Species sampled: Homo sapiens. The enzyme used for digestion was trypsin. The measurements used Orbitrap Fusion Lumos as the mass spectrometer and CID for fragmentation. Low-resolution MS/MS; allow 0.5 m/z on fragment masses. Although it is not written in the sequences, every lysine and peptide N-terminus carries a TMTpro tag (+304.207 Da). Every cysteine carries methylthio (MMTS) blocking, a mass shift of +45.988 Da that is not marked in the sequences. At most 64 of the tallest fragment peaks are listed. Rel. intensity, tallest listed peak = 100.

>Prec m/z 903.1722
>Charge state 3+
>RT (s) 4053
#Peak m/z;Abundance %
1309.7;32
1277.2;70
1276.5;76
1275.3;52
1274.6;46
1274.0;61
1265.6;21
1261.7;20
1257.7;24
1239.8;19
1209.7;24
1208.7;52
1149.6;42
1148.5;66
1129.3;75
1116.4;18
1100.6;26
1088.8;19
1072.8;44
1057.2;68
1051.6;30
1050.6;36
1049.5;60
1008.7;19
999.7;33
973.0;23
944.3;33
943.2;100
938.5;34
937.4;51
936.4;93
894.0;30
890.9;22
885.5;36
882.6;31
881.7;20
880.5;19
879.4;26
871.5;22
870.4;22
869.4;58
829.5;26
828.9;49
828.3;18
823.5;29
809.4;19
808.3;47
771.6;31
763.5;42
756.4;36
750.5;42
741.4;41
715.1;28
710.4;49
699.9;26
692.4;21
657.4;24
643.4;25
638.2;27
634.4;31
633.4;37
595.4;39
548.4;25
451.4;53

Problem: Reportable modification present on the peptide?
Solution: Nope.

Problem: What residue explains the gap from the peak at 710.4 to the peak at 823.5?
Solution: The residue matching the gap of 113.1 is leucine or isoleucine (L/I), residue mass 113.1.

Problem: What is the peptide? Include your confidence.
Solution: GDKQVEYLDLDLDSGK (0.99)

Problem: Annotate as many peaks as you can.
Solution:
451.4: y1
595.4: y3
710.4: y4
823.5: y5
1116.4: y14^2+
1265.6: b6
633.4: b6^2+
715.1: b7^2+
771.6: b8^2+
828.9: b9^2+
885.5: b10^2+
943.2: b11^2+
999.7: b12^2+
1057.2: b13^2+
1100.6: b14^2+
1129.3: b15^2+
692.4: y4-H2O
1261.7: y9-H2O
890.9: y13-H2O^2+
881.7: a3

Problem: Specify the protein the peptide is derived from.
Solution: GRB2-associated-binding protein 1 (GAB1, Q13480), residues 621 to 636.

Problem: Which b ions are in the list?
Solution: b6, b7, b8, b9, b10, b11, b12, b13, b14 and b15.

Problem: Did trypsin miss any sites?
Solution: 1, located after K3.

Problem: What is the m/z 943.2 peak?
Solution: For m/z 943.2, the assignment is b11^2+: the first 11 residues (GDKQVEYLDLD), charge 2+.